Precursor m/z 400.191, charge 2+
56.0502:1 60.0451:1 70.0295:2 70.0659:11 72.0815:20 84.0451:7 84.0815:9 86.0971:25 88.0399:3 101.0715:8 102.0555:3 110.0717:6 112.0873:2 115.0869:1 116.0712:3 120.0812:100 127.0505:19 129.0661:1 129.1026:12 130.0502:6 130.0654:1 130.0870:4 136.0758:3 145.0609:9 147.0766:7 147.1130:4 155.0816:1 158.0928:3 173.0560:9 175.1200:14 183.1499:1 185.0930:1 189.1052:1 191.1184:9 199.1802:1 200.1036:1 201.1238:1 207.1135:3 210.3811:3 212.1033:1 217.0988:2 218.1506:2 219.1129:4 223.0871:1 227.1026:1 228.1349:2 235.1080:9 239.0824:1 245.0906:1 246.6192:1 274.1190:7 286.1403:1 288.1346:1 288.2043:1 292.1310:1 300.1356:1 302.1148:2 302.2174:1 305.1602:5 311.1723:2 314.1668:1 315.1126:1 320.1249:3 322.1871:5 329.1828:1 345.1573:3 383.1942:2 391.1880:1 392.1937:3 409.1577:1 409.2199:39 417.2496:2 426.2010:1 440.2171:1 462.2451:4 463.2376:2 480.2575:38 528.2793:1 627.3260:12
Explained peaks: 175.12 y1 +R, 322.19 y2 +F, 409.22 y3 +S, 480.26 y4 +A, 627.33 y5 +F, 314.17 y5 2+, 173.06 b2 +GD, 320.12 b3 +F, 158.09 y1-NH3, 305.16 y2-NH3, 392.19 y3-NH3, 462.25 y4-H2O, 302.11 b3-H2O, 145.06 a2, 292.13 a3, 391.19 parent-H2O 2+, 191.12 internal FA-CO, 207.11 internal SF-CO, 217.10 internal SF-H2O, 219.11 internal FA, 235.11 internal SF, 60.05 imm S, 88.04 imm D, 112.09 imm R-NH3, 120.08 imm F
Candidates:
- GDFASFR (very strong)
Mods: none
Calculated monoisotopic mass: 798.3661 Da
Matched intensity: 58%
Cleavages seen: 5 of 6
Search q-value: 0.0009
Termini: one end was not made by the enzyme

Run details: The biological source of the sample is Ursus arctos arctos. Plasma proteomics of wild subadult Scandinavian brown bears sampled during hibernation (winter) and in the active state (summer). Paired winter and summer samples from the same bears allow identification of proteins linked to hibernation physiology. Sample details: material: blood plasma (EDTA); extract: 50K MWCO filter permeate. Peptides were generated by digestion with trypsin. The instrument was Q Exactive HF, and the fragmentation method was HCD.